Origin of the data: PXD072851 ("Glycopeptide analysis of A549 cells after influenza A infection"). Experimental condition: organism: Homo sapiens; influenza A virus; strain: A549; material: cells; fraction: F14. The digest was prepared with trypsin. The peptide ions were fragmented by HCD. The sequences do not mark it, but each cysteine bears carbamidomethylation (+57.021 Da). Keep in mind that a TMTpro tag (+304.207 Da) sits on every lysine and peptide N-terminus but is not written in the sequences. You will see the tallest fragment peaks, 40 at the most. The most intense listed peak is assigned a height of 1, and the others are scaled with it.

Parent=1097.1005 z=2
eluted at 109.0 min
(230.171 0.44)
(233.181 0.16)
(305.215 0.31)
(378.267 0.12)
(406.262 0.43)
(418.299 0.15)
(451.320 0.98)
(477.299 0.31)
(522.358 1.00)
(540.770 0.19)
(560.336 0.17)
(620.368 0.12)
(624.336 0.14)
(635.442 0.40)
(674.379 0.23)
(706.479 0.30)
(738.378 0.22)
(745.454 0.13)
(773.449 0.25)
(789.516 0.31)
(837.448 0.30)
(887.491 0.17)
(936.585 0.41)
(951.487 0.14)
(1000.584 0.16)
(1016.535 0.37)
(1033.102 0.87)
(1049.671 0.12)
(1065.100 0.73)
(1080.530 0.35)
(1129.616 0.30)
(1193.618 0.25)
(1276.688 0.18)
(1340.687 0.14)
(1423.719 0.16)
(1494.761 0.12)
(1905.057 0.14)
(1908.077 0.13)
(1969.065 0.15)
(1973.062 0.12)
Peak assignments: y1 451.320, y2 522.358, y3 635.442, y4 706.479, y6 1000.584, b1 406.262, b2 477.299, b3 624.336, b4 738.378, b5 837.448, b6 951.487, b7 1080.530, b8 1193.618, b9 1340.687, y5-CH4SO 789.516, y6-CH4SO 936.585, y7-CH4SO 1049.671, b3-CH4SO 560.336, b4-CH4SO 674.379, b5-CH4SO 773.449, b6-CH4SO 887.491, b7-CH4SO 1016.535, b8-CH4SO 1129.616, b9-CH4SO 1276.688, b10-CH4SO 1423.719, b11-CH4SO 1494.761, a1 378.267, precursor-CH4SO++ 1065.100, intact tag 305.215
Best match: TAM(+15.99)NVNEIFM(+15.99)AIAK (confidence 0.85) / TSMNVNEIFM(+15.99)AIAK (confidence 0.10)
Mods: oxidation on M3 and oxidation on M10
Monoisotopic mass: 2192.1830 Da
Matched intensity: 78%
Cleavages seen: 13 of 13
From protein: Ras-related protein Rab-5C (RAB5C, P51148)
Location: 167-180
Species: Homo sapiens
Residues whose order the peaks leave open: none